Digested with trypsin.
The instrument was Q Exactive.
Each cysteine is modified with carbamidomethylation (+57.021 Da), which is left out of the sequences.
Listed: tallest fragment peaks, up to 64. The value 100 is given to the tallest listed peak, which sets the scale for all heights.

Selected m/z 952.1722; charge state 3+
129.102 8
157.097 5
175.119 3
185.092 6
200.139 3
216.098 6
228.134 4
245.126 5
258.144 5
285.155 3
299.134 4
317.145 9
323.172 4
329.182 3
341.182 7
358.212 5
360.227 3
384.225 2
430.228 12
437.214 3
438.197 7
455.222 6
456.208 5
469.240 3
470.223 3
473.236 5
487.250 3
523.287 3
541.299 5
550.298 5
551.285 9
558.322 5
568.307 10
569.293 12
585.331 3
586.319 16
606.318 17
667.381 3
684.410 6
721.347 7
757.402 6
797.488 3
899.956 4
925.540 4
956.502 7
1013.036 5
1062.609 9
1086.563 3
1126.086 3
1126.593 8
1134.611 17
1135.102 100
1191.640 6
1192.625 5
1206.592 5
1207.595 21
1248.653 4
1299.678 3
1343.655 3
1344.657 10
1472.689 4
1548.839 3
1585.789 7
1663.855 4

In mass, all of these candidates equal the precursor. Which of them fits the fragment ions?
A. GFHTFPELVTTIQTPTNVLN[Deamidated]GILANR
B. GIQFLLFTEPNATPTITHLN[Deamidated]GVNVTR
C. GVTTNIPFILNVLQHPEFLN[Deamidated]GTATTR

(C)

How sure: high
Ions assigned: 1135.102 = y20^2; 1207.595 = y11; 606.318 = y6; 586.319 = b6; 430.228 = TTNI internal; 569.293 = b6-NH3; 1344.657 = y12; 568.307 = b6-H2O; 317.145 = TTN internal; 129.102 = a2; 1126.593 = y20-NH3^2; 721.347 = y7; 341.182 = b4-H2O; 956.502 = y17^2; 1585.789 = y14; 1191.640 = y21^2; 455.222 = b5-H2O; 684.410 = PFILNV internal; 216.098 = TN internal; 157.097 = b2; 358.212 = IPF internal; 473.236 = b5; 258.144 = b3; 245.126 = PF internal; 558.322 = a6; 456.208 = b5-NH3; 1013.036 = y18^2; 899.956 = y16^2; 228.134 = NI internal; 299.134 = TTN-H2O internal; 1248.653 = y22^2; 200.139 = NI-CO internal; 1086.563 = y19^2; 175.119 = y1; 1126.086 = y20-H2O^2; 329.182 = TNI internal